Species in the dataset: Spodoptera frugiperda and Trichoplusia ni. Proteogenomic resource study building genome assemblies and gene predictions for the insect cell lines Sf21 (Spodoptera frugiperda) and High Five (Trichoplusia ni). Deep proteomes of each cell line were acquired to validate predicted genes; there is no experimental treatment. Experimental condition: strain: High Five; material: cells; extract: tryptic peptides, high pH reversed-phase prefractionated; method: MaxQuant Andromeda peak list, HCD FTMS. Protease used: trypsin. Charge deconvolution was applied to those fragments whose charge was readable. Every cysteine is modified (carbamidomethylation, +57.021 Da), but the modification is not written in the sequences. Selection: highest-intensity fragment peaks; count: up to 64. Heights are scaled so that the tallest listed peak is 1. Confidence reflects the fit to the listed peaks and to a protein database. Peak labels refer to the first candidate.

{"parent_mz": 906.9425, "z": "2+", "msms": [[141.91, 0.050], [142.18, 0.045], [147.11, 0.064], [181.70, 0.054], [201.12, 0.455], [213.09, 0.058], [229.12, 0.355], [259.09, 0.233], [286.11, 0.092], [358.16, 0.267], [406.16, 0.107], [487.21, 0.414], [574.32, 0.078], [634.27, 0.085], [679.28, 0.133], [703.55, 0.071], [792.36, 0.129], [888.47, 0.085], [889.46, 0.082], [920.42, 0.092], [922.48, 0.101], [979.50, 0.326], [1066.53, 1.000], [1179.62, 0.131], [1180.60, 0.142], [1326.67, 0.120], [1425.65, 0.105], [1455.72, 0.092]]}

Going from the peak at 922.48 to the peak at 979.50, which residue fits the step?
gap=57.02; residue=glycine (G); residue mass=57.02

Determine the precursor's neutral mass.
1811.870 Da, where the mass equals 2 times (m/z − 1.00728).

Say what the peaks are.
mz,ion
147.11,y(1) +K
574.32,y(5)
922.48,y(8) +PNH
979.50,y(9) +G
1066.53,y(10) +S
1179.62,y(11) +I
1326.67,y(12) +F
1455.72,y(13) +E
229.12,b(2) +DL
358.16,b(3) +E
487.21,b(4) +E
634.27,b(5) +F
1425.65,b(13)
201.12,a(2)
259.09,internal EE
406.16,internal EEF

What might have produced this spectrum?
1. DLEEFISGPNHADIQK, 0.99